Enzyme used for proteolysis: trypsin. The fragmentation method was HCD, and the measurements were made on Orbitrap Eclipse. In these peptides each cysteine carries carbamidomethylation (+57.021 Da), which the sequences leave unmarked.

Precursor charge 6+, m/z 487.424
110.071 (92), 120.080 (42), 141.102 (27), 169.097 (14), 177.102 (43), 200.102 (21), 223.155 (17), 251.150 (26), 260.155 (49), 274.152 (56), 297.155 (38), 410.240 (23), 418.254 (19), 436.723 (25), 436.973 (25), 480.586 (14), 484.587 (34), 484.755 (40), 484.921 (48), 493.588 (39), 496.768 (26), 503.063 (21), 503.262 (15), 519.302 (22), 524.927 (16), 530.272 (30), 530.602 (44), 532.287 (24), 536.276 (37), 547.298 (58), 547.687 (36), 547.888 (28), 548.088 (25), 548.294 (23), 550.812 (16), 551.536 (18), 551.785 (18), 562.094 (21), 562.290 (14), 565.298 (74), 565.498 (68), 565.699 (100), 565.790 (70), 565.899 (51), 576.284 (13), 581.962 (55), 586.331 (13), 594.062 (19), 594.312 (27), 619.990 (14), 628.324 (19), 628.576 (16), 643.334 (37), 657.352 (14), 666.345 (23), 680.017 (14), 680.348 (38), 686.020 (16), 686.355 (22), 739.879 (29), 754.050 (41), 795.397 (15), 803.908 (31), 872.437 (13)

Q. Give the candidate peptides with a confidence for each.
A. PAQLHIGFQALHQFCAQHGRPPRPR
Est. probability: 99%

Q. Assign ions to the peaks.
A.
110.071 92 imm. H
120.080 42 imm. F
141.102 27 a2
169.097 14 b2
177.102 43 ?
200.102 21 internal-AQ
223.155 17 internal-LH-CO
251.150 26 internal-LH
260.155 49 ?
274.152 56 b5++
297.155 38 b3
410.240 23 b4
418.254 19 y7++
436.723 25 ?
436.973 25 ?
480.586 14 ?
484.587 34 precursor-NH3^6
484.755 40 precursor-NH3^6 M+1
484.921 48 precursor-NH3^6 M+2
493.588 39 y12+++
496.768 26 b9++
503.063 21 ?
503.262 15 ?
519.302 22 a5
524.927 16 ?
530.272 30 b5-NH3
530.602 44 ?
532.287 24 b10++
536.276 37 y13+++
547.298 58 b5
547.687 36 ?
547.888 28 ?
548.088 25 ?
548.294 23 ?
550.812 16 y9++
551.536 18 ?
551.785 18 ?
562.094 21 ?
562.290 14 ?
565.298 74 ?
565.498 68 ?
565.699 100 ?
565.790 70 ?
565.899 51 ?
576.284 13 ?
581.962 55 y14+++
586.331 13 y10++
594.062 19 ?
594.312 27 ?
619.990 14 ?
628.324 19 ?
628.576 16 ?
643.334 37 y16+++
657.352 14 b12++
666.345 23 y11++
680.017 14 ?
680.348 38 ?
686.020 16 y17+++
686.355 22 y17+++ M+1
739.879 29 y12++
754.050 41 y19+++
795.397 15 y13-NH3++
803.908 31 y13++
872.437 13 y14++

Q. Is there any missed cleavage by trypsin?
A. There are none.

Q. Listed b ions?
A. b2, b3, b4, b5, b9, b10 and b12.

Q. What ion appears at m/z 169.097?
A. mz=169.097; ion=b2; description=the first 2 residues (PA), charge 1+

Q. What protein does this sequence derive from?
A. Ubiquitin-like modifier-activating enzyme 1 (UBA1, P22314), residues 326 to 350.